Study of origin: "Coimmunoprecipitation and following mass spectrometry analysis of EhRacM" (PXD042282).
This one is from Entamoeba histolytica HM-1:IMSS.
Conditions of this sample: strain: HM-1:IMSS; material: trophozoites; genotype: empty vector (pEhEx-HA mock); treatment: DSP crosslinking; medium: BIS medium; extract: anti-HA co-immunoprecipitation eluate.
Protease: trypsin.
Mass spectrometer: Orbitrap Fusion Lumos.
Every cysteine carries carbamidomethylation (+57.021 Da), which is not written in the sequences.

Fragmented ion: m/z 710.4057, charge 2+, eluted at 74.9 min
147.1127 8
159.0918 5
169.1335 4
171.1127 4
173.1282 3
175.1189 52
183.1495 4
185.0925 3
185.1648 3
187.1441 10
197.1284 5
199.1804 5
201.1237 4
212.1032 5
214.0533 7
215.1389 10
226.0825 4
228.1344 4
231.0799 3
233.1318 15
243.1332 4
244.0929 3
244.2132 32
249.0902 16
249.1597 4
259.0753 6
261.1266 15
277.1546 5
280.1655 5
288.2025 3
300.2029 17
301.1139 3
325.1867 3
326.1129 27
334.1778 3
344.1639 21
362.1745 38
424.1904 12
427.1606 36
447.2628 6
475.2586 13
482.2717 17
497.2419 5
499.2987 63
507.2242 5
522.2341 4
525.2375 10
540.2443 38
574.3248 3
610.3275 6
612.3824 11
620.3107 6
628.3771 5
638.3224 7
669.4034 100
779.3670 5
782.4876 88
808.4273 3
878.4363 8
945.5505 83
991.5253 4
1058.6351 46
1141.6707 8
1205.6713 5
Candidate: ITM[+15.9949]LYLGIPNIR (confidence 99%)
Modified residues: oxidation on M3 | Monoisotopic mass: 1418.7956 Da | Mass error: +0.9 ppm | Bond coverage: 9 of 11 | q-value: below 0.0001 | Protein match: aspartate--tRNA ligase (EHI_175050, C4LZN0) | Residues: 519-530 | Protein's organism: Entamoeba histolytica
Labelled peaks:
  171.1127 internal LG
  175.1189 y1
  187.1441 a2
  197.1284 b2-H2O
  212.1032 internal PN
  215.1389 b2
  228.1344 internal NI
  231.0799 internal TM[+15.9949]-H2O
  233.1318 internal M[+15.9949]L-CO
  249.0902 internal TM[+15.9949]
  249.1597 internal LY-CO
  261.1266 internal M[+15.9949]L
  277.1546 internal LY
  288.2025 y2
  325.1867 internal IPN
  334.1778 a3
  344.1639 b3-H2O
  362.1745 b3
  424.1904 internal M[+15.9949]LY
  447.2628 a4
  475.2586 b4
  482.2717 y4-NH3
  499.2987 y4
  525.2375 internal TM[+15.9949]LY
  574.3248 b5-CH4SO
  610.3275 a5
  612.3824 y5
  620.3107 b5-H2O
  638.3224 b5
  669.4034 y6
  782.4876 y7
  808.4273 b7
  945.5505 y8
  1058.6351 y9
  1141.6707 y10-CH4SO
  1205.6713 y10